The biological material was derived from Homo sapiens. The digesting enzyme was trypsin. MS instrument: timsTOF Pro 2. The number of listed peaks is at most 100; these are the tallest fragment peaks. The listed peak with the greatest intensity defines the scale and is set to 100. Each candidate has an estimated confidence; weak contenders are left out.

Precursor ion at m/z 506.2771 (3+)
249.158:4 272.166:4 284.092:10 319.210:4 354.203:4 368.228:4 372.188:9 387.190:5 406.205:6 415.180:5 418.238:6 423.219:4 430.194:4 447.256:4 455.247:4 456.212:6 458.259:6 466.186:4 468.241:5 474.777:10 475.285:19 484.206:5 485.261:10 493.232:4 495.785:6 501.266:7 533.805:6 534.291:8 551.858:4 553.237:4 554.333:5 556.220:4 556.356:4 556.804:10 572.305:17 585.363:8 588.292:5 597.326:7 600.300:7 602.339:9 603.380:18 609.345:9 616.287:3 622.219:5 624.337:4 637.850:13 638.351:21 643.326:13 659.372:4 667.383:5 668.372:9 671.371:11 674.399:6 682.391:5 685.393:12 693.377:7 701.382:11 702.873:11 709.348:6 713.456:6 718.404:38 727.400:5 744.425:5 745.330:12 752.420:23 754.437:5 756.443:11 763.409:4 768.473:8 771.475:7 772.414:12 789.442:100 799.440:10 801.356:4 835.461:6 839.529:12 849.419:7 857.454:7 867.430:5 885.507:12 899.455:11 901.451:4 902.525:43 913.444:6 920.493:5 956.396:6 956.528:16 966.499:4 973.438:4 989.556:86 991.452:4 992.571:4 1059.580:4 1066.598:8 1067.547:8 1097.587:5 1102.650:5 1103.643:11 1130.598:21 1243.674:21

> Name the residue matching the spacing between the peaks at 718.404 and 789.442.
The interval measures 71.038 and matches alanine (A), residue mass 71.037.

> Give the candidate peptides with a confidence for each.
LEGDLSLADKGVTAK (99%)

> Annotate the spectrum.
{"y8": 789.442, "y10": 989.556, "y9": 902.525, "y7": 718.404, "y5": 475.285, "y6": 603.380, "y13++": 637.850, "y8-NH3": 772.414, "y9-NH3": 885.507, "y7-NH3": 701.382, "ADKG internal": 372.188, "y6-H2O": 585.363, "y5-NH3": 458.259, "y11": 1102.650, "b4": 415.180}

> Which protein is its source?
Protein AHNAK2 (AHNAK2, Q8IVF2), residues 2630 to 2644.